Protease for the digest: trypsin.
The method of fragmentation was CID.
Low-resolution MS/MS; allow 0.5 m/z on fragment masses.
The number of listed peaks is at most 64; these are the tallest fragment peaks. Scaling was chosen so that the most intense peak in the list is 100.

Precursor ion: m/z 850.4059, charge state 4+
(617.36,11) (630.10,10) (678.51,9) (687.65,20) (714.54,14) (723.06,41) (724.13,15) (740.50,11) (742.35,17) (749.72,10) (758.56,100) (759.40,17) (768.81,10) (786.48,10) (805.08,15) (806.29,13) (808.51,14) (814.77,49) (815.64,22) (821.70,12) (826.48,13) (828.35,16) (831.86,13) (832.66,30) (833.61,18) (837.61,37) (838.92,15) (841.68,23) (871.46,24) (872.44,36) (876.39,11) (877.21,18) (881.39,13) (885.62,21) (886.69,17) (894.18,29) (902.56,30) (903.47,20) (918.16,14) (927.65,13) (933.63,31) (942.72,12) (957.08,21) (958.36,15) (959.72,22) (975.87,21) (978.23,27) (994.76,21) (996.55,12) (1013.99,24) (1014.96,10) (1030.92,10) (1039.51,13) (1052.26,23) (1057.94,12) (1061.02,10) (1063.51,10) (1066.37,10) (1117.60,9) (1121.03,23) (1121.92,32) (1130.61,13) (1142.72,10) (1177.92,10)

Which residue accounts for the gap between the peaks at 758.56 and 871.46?
A gap of 112.90 fits leucine or isoleucine (L/I), residue mass 113.08.

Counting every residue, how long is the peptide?
31 residues in total.

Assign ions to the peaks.
617.36 = y5, 902.56 = y8 +GNN, 1130.61 = y10 +DL, 723.06 = y13^2 +ADQ, 814.77 = y15^2 +LA, 894.18 = y17^2 +AS, 975.87 = y18^2 +Y, 1039.51 = y19^2 +Q, 1121.03 = y20^2 +Y, 1177.92 = y21^2 +I, 758.56 = b7, 871.46 = b8 +L, 942.72 = b17^2, 978.23 = b18^2 +A, 740.50 = b7-H2O, 933.63 = b17-H2O^2, 759.40 = b7 iso1, 903.47 = y8 iso1

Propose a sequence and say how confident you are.
SDEAELLLSSIYQYASLAADQDLGNNENQAR, 99%